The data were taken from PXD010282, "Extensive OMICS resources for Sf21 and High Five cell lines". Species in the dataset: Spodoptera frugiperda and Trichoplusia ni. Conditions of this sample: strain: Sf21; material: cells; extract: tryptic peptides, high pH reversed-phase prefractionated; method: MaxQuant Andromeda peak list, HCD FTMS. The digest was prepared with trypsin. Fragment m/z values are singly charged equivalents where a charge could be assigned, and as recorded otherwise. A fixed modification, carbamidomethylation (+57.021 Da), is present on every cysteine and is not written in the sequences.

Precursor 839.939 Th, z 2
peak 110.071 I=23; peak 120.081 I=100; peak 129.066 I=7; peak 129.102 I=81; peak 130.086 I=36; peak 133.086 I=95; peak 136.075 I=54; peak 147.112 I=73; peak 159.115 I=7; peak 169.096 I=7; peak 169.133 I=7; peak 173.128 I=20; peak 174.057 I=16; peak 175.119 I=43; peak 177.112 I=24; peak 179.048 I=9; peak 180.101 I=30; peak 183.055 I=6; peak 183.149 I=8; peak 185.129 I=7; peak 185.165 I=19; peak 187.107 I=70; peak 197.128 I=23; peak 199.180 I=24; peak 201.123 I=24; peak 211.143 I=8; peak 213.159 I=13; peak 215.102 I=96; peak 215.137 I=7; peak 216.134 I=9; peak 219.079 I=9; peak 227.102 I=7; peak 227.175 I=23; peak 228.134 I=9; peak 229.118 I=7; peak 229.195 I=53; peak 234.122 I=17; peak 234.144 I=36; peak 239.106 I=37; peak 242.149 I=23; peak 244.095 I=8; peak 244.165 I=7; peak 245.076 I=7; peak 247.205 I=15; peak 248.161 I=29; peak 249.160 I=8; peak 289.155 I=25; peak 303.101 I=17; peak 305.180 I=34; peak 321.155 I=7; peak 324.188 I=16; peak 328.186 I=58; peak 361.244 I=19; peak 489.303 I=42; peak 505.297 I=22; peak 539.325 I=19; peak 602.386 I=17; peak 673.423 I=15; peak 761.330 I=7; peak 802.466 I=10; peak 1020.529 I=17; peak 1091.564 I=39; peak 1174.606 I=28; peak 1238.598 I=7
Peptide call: DVLLM[Oxidation]AW[Dioxidation]EALGALTK
Match confidence: 90%
Molecular formula: C75H123N17O24S
Monoisotopic mass: 1677.8648 Da
Share of listed intensity explained: 40%
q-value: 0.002
Precursor neutral mass: 1677.863 Da
Annotated peaks:
129.102 y1-H2O
130.086 y1-NH3
147.112 y1
187.107 a2
215.102 b2
242.149 internal ALG
248.161 y2
328.186 b3
361.244 y3
489.303 y5
602.386 y6
673.423 y7
802.466 y8
1020.529 y9
1091.564 y10
1174.606 y11-CH4SO
1238.598 y11